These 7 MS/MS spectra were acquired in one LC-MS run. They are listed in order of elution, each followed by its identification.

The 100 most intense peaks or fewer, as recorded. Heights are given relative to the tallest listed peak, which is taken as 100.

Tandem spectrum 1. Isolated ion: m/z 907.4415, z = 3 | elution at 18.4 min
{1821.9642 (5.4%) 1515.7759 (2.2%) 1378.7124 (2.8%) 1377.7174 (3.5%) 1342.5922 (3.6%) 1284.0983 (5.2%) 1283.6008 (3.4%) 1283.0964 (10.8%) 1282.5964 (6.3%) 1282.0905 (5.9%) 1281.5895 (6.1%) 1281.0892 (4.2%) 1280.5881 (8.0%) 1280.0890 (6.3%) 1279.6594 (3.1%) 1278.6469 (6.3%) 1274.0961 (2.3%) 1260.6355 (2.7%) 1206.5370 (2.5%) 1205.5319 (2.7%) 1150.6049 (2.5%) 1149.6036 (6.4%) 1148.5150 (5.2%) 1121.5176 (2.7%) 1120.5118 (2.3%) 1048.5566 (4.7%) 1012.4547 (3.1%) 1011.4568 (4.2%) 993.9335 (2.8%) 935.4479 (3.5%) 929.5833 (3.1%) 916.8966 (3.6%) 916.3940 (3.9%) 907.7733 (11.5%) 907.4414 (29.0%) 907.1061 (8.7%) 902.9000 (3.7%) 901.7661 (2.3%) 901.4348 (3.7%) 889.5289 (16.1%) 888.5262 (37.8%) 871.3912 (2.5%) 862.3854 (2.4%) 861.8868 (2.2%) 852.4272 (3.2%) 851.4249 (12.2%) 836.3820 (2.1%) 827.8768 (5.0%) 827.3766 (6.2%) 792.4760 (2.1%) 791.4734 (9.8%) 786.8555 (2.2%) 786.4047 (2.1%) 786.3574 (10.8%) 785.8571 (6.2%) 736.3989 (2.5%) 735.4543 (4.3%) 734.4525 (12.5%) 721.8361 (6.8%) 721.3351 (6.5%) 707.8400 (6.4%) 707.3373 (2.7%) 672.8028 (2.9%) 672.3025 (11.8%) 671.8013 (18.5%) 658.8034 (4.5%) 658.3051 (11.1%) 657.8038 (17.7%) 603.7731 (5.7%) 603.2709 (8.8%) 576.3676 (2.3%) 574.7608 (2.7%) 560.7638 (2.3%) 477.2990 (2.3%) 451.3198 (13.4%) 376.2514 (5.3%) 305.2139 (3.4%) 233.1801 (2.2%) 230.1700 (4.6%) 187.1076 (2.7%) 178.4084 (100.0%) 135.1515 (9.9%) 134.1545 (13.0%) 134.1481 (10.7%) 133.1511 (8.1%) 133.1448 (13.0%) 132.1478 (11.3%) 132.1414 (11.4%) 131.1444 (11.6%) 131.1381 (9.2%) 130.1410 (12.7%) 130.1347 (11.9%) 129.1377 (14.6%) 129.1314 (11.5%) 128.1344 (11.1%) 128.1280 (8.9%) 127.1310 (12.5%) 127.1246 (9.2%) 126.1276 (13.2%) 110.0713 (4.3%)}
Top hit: (tmtpro)-ATVC(cam)DC(cam)HGHVETC(cam)PGPWK(tmtpro) selected as M+1
Match confidence: 0.99
Next best: n/a
Molecular formula: C104[13C]14H181N29[15N]4O34S3
Intensity explained: 69%
Order taken from the database: P16-W17
Fragment assignments:
110.07 → immonium H
126.13 → reporter ion
127.12 → reporter ion
127.13 → reporter ion
128.13 → reporter ion
128.13 → reporter ion
129.13 → reporter ion
129.14 → reporter ion
130.13 → reporter ion
130.14 → reporter ion
131.14 → reporter ion
131.14 → reporter ion
132.14 → reporter ion
132.15 → reporter ion
133.14 → reporter ion
133.15 → reporter ion
134.15 → reporter ion
134.15 → reporter ion
135.15 → reporter ion
305.21 → whole tag
376.25 → b_1
451.32 → y_1
477.30 → b_2
574.76 → b_7^2
576.37 → b_3
603.27 → b_8^2
603.77 → b_8^2 iso1
671.80 → b_9^2
672.30 → b_9^2 iso1
672.80 → b_9^2 iso2
721.34 → b_10^2
721.84 → b_10^2 iso1
734.45 → y_3
735.45 → y_3 iso1
736.40 → b_4
785.86 → b_11^2
786.36 → b_11^2 iso1
786.40 → y_11^2
786.86 → b_11^2 iso2
791.47 → y_4
792.48 → y_4 iso1
827.38 → b_12-H2O^2
827.88 → b_12-H2O^2 iso1
836.38 → b_12^2
851.42 → b_5
852.43 → b_5 iso1
888.53 → y_5
889.53 → y_5 iso1
901.43 → precursor-NH3^3
901.77 → precursor-NH3^3 iso1
907.11 → precursor^3
907.44 → precursor^3 iso1
907.77 → precursor^3 iso2
916.39 → b_13^2
916.90 → b_13^2 iso1
1011.46 → b_6
1012.45 → b_6 iso1
1048.56 → y_6
1148.52 → b_7
1149.60 → y_7
1150.60 → y_7 iso1
1205.53 → b_8
1206.54 → b_8 iso1
1260.64 → y_8-H2O
1278.65 → y_8
1279.66 → y_8 iso1
1342.59 → b_9
1377.72 → y_9
1378.71 → y_9 iso1

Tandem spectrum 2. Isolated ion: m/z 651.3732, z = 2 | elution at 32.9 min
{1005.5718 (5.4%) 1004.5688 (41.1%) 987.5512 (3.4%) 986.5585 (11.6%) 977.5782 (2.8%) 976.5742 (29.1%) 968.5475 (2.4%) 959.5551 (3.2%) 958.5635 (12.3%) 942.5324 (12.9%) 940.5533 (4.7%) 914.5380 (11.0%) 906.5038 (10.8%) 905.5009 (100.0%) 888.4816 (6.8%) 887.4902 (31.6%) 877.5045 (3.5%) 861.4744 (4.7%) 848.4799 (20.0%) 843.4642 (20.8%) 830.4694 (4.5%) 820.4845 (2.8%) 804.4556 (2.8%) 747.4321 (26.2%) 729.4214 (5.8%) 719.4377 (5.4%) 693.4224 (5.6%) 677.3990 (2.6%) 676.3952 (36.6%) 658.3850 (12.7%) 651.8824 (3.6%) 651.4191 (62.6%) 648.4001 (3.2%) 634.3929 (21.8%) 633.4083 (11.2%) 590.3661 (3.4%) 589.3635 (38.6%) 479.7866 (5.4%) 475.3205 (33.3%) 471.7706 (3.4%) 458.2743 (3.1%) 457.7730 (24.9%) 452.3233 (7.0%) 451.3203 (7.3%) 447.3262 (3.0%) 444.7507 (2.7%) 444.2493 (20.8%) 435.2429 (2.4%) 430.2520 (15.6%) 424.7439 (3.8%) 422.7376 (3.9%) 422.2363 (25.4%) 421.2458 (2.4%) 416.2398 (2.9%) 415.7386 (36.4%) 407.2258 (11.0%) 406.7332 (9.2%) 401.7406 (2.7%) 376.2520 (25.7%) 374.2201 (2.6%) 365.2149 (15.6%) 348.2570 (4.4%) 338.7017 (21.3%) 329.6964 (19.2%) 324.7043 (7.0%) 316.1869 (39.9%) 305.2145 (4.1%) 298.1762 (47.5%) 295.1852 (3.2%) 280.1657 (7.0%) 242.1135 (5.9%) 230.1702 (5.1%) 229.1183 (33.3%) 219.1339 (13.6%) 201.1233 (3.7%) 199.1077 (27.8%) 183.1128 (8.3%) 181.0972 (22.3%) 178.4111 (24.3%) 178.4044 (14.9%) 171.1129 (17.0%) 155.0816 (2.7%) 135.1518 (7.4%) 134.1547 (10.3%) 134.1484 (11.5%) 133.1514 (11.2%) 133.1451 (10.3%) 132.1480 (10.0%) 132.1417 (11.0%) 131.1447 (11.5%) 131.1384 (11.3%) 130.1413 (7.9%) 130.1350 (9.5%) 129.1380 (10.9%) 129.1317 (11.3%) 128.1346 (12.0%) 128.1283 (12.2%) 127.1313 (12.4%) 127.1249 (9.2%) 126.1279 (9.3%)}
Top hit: (tmtpro)-AVNSATGVPT(-h2o)V
Match confidence: 0.85
Next best: n/a
Molecular formula: C51[13C]7H97N13[15N]2O18
Intensity explained: 55%
Order taken from the database: T10-V11
Fragment assignments:
126.13 → reporter ion
127.12 → reporter ion
127.13 → reporter ion
128.13 → reporter ion
128.13 → reporter ion
129.13 → reporter ion
129.14 → reporter ion
130.14 → reporter ion
130.14 → reporter ion
131.14 → reporter ion
131.14 → reporter ion
132.14 → reporter ion
132.15 → reporter ion
133.15 → reporter ion
133.15 → reporter ion
134.15 → reporter ion
134.15 → reporter ion
135.15 → reporter ion
181.10 → internal PT(-h2o)
183.11 → y_2-H2O
201.12 → y_2
280.17 → y_3-H2O
298.18 → y_3
305.21 → whole tag
348.26 → a_1
376.25 → b_1
447.33 → a_2
475.32 → b_2
589.36 → b_3
590.37 → b_3 iso1
648.40 → a_4
658.39 → b_4-H2O
676.40 → b_4
677.40 → b_4 iso1
719.44 → a_5
729.42 → b_5-H2O
747.43 → b_5
820.48 → a_6
830.47 → b_6-H2O
848.48 → b_6
877.50 → a_7
887.49 → b_7-H2O
888.48 → b_7-NH3
905.50 → b_7
906.50 → b_7 iso1
976.57 → a_8
977.58 → a_8 iso1
986.56 → b_8-H2O
1004.57 → b_8
1005.57 → b_8 iso1

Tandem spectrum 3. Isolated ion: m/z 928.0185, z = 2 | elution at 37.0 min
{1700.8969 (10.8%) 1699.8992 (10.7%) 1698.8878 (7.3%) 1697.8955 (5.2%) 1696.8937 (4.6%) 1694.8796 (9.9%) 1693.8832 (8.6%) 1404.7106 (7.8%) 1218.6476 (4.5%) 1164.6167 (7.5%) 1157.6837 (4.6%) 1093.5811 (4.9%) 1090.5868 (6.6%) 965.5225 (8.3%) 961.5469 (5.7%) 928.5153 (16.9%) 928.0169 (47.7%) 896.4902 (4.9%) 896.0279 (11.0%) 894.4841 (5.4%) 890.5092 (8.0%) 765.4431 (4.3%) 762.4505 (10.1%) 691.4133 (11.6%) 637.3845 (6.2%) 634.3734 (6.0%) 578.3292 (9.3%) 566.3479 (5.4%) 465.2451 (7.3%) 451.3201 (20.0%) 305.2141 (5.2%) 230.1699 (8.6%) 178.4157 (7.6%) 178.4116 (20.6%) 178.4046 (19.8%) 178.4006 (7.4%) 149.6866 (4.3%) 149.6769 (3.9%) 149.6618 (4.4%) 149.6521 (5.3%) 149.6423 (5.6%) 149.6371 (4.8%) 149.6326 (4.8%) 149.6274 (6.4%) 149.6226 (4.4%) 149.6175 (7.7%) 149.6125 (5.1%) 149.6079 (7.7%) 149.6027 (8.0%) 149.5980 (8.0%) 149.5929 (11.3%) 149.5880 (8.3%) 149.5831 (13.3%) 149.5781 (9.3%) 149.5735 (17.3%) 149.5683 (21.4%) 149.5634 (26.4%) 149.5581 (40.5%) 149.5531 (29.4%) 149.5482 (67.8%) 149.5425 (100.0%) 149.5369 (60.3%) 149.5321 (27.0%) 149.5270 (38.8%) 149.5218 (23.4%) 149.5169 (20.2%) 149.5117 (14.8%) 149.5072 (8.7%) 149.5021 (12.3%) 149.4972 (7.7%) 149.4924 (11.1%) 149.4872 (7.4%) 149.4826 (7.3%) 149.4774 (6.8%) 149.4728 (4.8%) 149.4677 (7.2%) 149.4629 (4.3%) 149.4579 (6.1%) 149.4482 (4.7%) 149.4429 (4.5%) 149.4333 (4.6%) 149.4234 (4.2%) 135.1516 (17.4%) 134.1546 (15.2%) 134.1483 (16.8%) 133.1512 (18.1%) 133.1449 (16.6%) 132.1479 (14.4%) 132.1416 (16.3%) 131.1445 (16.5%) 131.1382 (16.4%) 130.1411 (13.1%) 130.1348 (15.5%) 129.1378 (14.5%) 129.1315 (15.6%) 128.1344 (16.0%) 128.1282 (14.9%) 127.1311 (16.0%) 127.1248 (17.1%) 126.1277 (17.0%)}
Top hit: (tmtpro)-C(cam)LLAQAEQADK(tmtpro)
Match confidence: 0.90
Next best: n/a
Molecular formula: C67[13C]14H137N17[15N]4O25S
Intensity explained: 36%
Termini: one end was not made by the enzyme
Order taken from the database: none
Fragment assignments:
126.13 → reporter ion
127.12 → reporter ion
127.13 → reporter ion
128.13 → reporter ion
128.13 → reporter ion
129.13 → reporter ion
129.14 → reporter ion
130.13 → reporter ion
130.14 → reporter ion
131.14 → reporter ion
131.14 → reporter ion
132.14 → reporter ion
132.15 → reporter ion
133.14 → reporter ion
133.15 → reporter ion
134.15 → reporter ion
134.15 → reporter ion
135.15 → reporter ion
305.21 → whole tag
451.32 → y_1
465.25 → b_1
566.35 → y_2
578.33 → b_2
637.38 → y_3
691.41 → b_3
762.45 → b_4
765.44 → y_4
890.51 → b_5
894.48 → y_5
928.02 → precursor^2
928.52 → precursor^2 iso1
961.55 → b_6
965.52 → y_6
1090.59 → b_7
1093.58 → y_7
1164.62 → y_8
1218.65 → b_8
1404.71 → b_10

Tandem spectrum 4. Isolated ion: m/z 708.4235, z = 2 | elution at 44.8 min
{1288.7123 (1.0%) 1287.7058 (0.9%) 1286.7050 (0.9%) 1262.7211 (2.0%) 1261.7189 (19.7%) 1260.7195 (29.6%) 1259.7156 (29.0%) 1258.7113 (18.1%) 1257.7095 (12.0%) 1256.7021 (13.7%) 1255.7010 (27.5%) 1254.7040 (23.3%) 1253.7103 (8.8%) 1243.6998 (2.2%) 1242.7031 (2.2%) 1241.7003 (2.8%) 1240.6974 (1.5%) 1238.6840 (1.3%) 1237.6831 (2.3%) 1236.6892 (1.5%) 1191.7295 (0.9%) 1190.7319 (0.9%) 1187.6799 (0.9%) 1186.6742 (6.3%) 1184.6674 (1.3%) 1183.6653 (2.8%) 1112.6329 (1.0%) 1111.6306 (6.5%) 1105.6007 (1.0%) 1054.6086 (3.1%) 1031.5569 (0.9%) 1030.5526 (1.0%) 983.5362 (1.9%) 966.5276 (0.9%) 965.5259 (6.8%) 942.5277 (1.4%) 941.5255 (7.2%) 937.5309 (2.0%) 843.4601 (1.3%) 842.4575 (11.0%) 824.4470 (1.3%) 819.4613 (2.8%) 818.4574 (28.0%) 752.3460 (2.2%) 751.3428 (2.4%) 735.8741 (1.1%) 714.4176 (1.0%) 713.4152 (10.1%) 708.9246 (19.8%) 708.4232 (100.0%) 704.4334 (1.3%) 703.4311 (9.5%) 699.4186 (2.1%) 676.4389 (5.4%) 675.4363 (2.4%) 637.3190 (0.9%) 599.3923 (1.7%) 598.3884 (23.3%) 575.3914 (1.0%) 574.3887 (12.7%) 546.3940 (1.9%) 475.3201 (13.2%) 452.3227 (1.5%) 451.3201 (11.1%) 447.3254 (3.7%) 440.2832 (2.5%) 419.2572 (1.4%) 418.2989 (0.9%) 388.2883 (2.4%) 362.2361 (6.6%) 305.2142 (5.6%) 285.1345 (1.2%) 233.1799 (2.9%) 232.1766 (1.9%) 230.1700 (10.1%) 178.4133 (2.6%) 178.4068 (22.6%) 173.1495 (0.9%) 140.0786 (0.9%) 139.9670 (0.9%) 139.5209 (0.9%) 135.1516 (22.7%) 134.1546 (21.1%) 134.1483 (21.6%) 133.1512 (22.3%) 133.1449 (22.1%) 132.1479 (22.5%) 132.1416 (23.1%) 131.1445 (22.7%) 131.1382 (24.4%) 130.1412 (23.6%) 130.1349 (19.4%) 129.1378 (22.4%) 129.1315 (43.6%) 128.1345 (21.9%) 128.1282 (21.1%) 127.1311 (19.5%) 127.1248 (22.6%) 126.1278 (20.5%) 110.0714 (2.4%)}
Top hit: (tmtpro)-GLVEDFK(tmtpro)
Match confidence: 0.99
Next best: n/a
Molecular formula: C53[13C]14H108N10[15N]4O18
Intensity explained: 71%
Termini: one end was not made by the enzyme
Order taken from the database: none
Fragment assignments:
126.13 → reporter ion
127.12 → reporter ion
127.13 → reporter ion
128.13 → reporter ion
128.13 → reporter ion
129.13 → reporter ion
129.14 → reporter ion
130.13 → reporter ion
130.14 → reporter ion
131.14 → reporter ion
131.14 → reporter ion
132.14 → reporter ion
132.15 → reporter ion
133.14 → reporter ion
133.15 → reporter ion
134.15 → reporter ion
134.15 → reporter ion
135.15 → reporter ion
305.21 → whole tag
362.24 → b_1
447.33 → a_2
451.32 → y_1
452.32 → y_1 iso1
475.32 → b_2
546.39 → a_3
574.39 → b_3
575.39 → b_3 iso1
598.39 → y_2
599.39 → y_2 iso1
675.44 → a_4
699.42 → precursor-H2O^2
703.43 → b_4
704.43 → b_4 iso1
708.42 → precursor^2
708.92 → precursor^2 iso1
713.42 → y_3
714.42 → y_3 iso1
818.46 → b_5
819.46 → b_5 iso1
824.45 → y_4-H2O
842.46 → y_4
843.46 → y_4 iso1
937.53 → a_6
941.53 → y_5
942.53 → y_5 iso1
965.53 → b_6
966.53 → b_6 iso1
1054.61 → y_6

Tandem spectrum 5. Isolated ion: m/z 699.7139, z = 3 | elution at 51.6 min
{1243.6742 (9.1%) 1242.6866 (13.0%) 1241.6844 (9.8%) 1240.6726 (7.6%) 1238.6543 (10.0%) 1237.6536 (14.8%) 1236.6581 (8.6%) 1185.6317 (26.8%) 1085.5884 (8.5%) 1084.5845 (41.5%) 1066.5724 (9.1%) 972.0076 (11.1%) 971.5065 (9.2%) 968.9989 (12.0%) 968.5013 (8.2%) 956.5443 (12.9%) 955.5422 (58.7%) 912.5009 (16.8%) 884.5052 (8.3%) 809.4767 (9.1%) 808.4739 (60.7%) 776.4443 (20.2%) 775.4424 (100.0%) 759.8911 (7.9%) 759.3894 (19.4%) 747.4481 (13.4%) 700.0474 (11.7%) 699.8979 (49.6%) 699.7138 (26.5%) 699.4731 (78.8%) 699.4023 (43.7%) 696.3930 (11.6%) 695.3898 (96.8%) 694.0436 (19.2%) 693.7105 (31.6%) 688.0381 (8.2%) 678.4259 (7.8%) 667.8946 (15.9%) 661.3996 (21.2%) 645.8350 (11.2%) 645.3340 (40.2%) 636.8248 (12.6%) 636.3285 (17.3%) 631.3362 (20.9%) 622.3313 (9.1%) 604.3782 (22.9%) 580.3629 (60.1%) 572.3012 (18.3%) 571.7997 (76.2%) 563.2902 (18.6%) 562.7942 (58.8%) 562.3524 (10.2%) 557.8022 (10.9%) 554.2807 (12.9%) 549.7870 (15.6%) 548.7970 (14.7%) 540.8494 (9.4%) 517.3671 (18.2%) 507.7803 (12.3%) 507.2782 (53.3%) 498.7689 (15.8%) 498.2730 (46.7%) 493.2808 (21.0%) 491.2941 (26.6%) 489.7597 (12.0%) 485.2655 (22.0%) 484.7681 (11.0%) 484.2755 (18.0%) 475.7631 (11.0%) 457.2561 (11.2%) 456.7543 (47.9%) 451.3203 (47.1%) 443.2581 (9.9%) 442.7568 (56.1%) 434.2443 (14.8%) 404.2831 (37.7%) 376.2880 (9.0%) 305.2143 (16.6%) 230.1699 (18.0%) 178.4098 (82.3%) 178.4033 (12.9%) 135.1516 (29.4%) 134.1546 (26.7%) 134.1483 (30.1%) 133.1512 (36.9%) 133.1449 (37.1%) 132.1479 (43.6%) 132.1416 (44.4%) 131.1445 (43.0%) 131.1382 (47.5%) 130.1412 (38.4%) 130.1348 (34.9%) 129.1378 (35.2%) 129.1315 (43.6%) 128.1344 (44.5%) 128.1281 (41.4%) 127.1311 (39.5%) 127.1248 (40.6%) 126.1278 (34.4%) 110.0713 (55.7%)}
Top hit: (tmtpro)-WIGNHTEFLDEK(tmtpro)
Match confidence: 0.99
Next best: n/a
Molecular formula: C84[13C]14H147N19[15N]4O27
Intensity explained: 71%
Termini: one end was not made by the enzyme
Order taken from the database: none
Fragment assignments:
110.07 → immonium H
126.13 → reporter ion
127.12 → reporter ion
127.13 → reporter ion
128.13 → reporter ion
128.13 → reporter ion
129.13 → reporter ion
129.14 → reporter ion
130.13 → reporter ion
130.14 → reporter ion
131.14 → reporter ion
131.14 → reporter ion
132.14 → reporter ion
132.15 → reporter ion
133.14 → reporter ion
133.15 → reporter ion
134.15 → reporter ion
134.15 → reporter ion
135.15 → reporter ion
305.21 → whole tag
451.32 → y_1
456.75 → b_5^2
457.26 → b_5^2 iso1
491.29 → b_1
498.27 → b_6-H2O^2
507.28 → b_6^2
507.78 → b_6^2 iso1
562.35 → y_2-H2O
562.79 → b_7-H2O^2
571.80 → b_7^2
572.30 → b_7^2 iso1
580.36 → y_2
604.38 → b_2
636.33 → b_8-H2O^2
636.82 → b_8-H2O^2 iso1
645.33 → b_8^2
645.84 → b_8^2 iso1
661.40 → b_3
693.71 → precursor-H2O^3
694.04 → precursor-H2O^3 iso1
695.39 → y_3
696.39 → y_3 iso1
699.71 → precursor^3
700.05 → precursor^3 iso1
747.45 → a_4
759.39 → b_10^2
759.89 → b_10^2 iso1
775.44 → b_4
776.44 → b_4 iso1
808.47 → y_4
809.48 → y_4 iso1
884.51 → a_5
912.50 → b_5
955.54 → y_5
956.54 → y_5 iso1
1066.57 → y_6-H2O
1084.58 → y_6
1085.59 → y_6 iso1
1185.63 → y_7

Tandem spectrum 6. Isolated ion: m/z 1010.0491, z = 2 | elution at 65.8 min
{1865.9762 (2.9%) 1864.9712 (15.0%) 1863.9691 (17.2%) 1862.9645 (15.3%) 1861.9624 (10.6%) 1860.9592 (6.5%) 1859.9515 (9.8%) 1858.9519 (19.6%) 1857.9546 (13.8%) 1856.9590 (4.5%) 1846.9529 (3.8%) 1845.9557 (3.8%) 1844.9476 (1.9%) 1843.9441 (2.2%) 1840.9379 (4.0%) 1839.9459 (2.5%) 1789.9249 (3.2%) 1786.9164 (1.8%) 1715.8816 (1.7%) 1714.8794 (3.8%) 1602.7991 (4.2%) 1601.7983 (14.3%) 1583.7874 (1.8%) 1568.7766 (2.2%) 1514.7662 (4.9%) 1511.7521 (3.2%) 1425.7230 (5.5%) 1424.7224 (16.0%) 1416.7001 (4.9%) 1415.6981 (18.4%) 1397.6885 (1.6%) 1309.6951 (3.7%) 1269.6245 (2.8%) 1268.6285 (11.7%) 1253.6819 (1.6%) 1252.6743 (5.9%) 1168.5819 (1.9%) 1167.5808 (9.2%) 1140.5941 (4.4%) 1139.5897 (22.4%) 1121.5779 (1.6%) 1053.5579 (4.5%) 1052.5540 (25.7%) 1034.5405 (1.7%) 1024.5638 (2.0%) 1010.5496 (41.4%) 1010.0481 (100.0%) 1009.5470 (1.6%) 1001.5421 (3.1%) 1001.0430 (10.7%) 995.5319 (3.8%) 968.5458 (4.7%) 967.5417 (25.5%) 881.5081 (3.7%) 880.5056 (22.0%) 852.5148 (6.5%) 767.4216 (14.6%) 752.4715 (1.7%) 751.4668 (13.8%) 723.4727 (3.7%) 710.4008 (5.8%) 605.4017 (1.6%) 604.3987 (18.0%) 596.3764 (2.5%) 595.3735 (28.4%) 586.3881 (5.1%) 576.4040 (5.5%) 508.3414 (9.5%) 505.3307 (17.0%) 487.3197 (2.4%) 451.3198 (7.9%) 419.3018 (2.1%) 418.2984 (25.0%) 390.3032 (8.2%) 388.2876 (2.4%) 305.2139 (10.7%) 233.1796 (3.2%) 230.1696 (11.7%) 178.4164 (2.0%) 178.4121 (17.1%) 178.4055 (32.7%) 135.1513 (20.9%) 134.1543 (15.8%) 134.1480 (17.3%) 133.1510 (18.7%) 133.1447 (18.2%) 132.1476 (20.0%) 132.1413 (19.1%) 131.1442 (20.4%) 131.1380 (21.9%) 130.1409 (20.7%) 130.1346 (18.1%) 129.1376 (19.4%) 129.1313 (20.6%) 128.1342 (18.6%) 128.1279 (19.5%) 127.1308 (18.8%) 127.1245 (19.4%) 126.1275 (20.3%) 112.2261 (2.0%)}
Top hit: (tmtpro)-LSVFTDGDLGDSGK(tmtpro)
Match confidence: 0.99
Next best: n/a
Molecular formula: C76[13C]14H145N17[15N]4O30
Intensity explained: 81%
Termini: one end was not made by the enzyme
Order taken from the database: none
Fragment assignments:
126.13 → reporter ion
127.12 → reporter ion
127.13 → reporter ion
128.13 → reporter ion
128.13 → reporter ion
129.13 → reporter ion
129.14 → reporter ion
130.13 → reporter ion
130.14 → reporter ion
131.14 → reporter ion
131.14 → reporter ion
132.14 → reporter ion
132.15 → reporter ion
133.14 → reporter ion
133.15 → reporter ion
134.15 → reporter ion
134.15 → reporter ion
135.15 → reporter ion
305.21 → whole tag
390.30 → a_1
418.30 → b_1
419.30 → b_1 iso1
451.32 → y_1
487.32 → b_2-H2O
505.33 → b_2
508.34 → y_2
576.40 → a_3
586.39 → b_3-H2O
595.37 → y_3
596.38 → y_3 iso1
604.40 → b_3
605.40 → b_3 iso1
710.40 → y_4
723.47 → a_4
751.47 → b_4
752.47 → b_4 iso1
767.42 → y_5
852.51 → b_5
880.51 → y_6
881.51 → y_6 iso1
967.54 → b_6
968.55 → b_6 iso1
995.53 → y_7
1001.04 → precursor-H2O^2
1001.54 → precursor-H2O^2 iso1
1010.05 → precursor^2
1010.55 → precursor^2 iso1
1024.56 → b_7
1034.54 → y_8-H2O
1052.55 → y_8
1053.56 → y_8 iso1
1121.58 → b_8-H2O
1139.59 → b_8
1140.59 → b_8 iso1
1167.58 → y_9
1168.58 → y_9 iso1
1252.67 → b_9
1253.68 → b_9 iso1
1268.63 → y_10
1269.62 → y_10 iso1
1309.70 → b_10
1397.69 → y_11-H2O
1415.70 → y_11
1416.70 → y_11 iso1
1424.72 → b_11
1425.72 → b_11 iso1
1511.75 → b_12
1514.77 → y_12
1568.78 → b_13
1583.79 → y_13-H2O
1601.80 → y_13
1602.80 → y_13 iso1

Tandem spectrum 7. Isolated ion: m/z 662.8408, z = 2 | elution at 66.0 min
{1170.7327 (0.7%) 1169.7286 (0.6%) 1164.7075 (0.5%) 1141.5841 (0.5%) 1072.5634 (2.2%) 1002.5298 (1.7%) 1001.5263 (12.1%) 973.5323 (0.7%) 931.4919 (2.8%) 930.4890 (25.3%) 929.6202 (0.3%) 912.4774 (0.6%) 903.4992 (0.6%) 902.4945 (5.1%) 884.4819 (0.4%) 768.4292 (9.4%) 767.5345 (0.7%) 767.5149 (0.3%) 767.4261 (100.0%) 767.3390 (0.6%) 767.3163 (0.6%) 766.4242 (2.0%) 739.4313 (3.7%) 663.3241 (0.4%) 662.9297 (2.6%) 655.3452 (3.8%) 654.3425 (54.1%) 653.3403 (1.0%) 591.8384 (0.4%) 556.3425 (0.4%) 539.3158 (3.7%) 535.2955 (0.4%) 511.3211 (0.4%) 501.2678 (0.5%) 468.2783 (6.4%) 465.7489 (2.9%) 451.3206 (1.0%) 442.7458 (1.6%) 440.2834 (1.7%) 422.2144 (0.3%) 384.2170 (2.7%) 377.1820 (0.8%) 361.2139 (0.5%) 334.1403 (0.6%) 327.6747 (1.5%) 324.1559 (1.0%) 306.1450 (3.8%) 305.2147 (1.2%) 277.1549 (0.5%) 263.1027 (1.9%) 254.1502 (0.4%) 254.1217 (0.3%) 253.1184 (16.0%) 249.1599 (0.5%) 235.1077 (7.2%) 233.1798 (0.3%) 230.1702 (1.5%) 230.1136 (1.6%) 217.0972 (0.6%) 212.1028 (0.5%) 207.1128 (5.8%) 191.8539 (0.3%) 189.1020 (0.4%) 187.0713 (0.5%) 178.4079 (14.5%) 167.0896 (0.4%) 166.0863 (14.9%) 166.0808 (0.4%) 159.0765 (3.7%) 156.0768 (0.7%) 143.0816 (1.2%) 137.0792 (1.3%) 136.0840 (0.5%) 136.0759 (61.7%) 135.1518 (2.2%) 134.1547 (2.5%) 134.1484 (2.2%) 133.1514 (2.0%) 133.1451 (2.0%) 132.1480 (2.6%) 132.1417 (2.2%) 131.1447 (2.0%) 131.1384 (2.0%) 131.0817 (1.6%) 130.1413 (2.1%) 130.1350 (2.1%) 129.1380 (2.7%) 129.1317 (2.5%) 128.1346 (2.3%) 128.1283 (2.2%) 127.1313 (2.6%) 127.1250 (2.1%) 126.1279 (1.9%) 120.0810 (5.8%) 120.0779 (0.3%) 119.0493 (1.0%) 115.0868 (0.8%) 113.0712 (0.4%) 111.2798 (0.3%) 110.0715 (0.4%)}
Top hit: (tmtpro)-YADLYAASF
Match confidence: 0.99
Next best: n/a
Molecular formula: C57[13C]7H90N10[15N]2O18
Intensity explained: 88%
Termini: one end was not made by the enzyme
Order taken from the database: none
Fragment assignments:
115.09 → internal AA-CO
120.08 → immonium F
126.13 → reporter ion
127.13 → reporter ion
127.13 → reporter ion
128.13 → reporter ion
128.13 → reporter ion
129.13 → reporter ion
129.14 → reporter ion
130.14 → reporter ion
130.14 → reporter ion
131.08 → internal AS-CO
131.14 → reporter ion
131.14 → reporter ion
132.14 → reporter ion
132.15 → reporter ion
133.15 → reporter ion
133.15 → reporter ion
134.15 → reporter ion
134.15 → reporter ion
135.15 → reporter ion
136.08 → immonium Y
137.08 → immonium Y iso1
143.08 → internal AA
159.08 → internal AS
166.09 → y_1
167.09 → y_1 iso1
187.07 → internal AD
212.10 → internal AAS-H2O
230.11 → internal AAS
235.11 → y_2-H2O
249.16 → internal LY-CO
253.12 → y_2
254.12 → y_2 iso1
277.15 → internal LY
305.21 → whole tag
306.15 → y_3-H2O
324.16 → y_3
377.18 → y_4-H2O
440.28 → a_1
468.28 → b_1
511.32 → a_2
539.32 → b_2
654.34 → b_3
655.35 → b_3 iso1
739.43 → a_4
767.43 → b_4
768.43 → b_4 iso1
902.49 → a_5
903.50 → a_5 iso1
912.48 → b_5-H2O
930.49 → b_5
931.49 → b_5 iso1
973.53 → a_6
1001.53 → b_6
1002.53 → b_6 iso1
1072.56 → b_7
1141.58 → b_8-H2O

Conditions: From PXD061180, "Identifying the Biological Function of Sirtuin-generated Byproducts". Taxon: Homo sapiens. The study asks whether O-acetyl-ADP-ribose, a byproduct of sirtuin deacetylation, and related metabolites bind proteins. HCT116 cell lysates were treated with water or each metabolite, heated over a temperature gradient, and the soluble proteome was quantified in one TMTpro multiplex using a proteome integral solubility (PISA) assay. The runs are basic reversed-phase fractions of that single multiplex. Proteins were subjected to digestion with trypsin. Setup: Orbitrap Fusion Lumos, HCD.